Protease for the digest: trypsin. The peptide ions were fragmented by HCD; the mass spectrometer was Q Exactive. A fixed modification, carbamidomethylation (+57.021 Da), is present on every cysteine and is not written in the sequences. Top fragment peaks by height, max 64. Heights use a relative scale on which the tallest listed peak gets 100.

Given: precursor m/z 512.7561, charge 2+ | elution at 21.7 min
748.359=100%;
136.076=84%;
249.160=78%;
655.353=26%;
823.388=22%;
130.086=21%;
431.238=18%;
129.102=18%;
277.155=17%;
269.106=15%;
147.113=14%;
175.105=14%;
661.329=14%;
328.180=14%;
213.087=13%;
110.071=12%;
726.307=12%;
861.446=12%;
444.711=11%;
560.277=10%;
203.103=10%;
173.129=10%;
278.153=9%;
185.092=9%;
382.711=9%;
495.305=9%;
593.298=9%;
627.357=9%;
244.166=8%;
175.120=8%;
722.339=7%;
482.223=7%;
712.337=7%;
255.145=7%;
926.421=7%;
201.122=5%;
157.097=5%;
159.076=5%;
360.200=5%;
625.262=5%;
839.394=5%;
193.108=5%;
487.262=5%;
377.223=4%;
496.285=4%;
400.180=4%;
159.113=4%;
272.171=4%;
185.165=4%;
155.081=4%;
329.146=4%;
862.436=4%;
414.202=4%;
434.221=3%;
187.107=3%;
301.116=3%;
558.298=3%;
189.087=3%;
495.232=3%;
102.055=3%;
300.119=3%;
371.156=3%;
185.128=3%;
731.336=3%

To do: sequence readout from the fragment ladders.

At charge 2+, a precursor m/z of 512.7561 gives a neutral mass of 1023.498 Da.

y ions: C-terminus first, starting mass water plus a proton (19.018):
y1 175.120: +156.102 = R
y3 360.200: +185.080 = tentatively A + N, or G + Q, order unknown
y4 431.238: +71.038 = A
y5 560.277: +129.039 = E
y6 661.329: +101.052 = T
y7 748.359: +87.030 = S
y8 861.446: +113.087 = L/I
Mass difference, last y ion to MH+: 163.06 = Y

b ions: N-terminus first, starting mass one proton (1.007):
b2 277.155: +276.148 = tentatively L/I + Y, order unknown
b ion 722.339: +445.184 = unidentified residues
Last b ion to whole peptide (MH+, less water): 284.16 = tentatively Q + R, order unknown

Between the cleavages of b 722.339 and y 360.200, by the precursor mass: 57.03 = G
Between the cleavages of b 722.339 and y 175.120, by the precursor mass: 128.05 = Q

So the match is YLSTEAGQR, and its mass works out to 1023.499 Da. Caveat: nothing in these steps tells L from I.

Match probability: 99%
Marked peaks: y1 at 175.120, y3 at 360.200, y4 at 431.238, y5 at 560.277, y6 at 661.329, y7 at 748.359, y8 at 861.446, b2 at 277.155, b7 at 722.339, y7-NH3 at 731.336, a2 at 249.160, internal LS-CO at 173.129, internal ST at 189.087, internal LS at 201.122, imm E at 102.055, imm Y at 136.076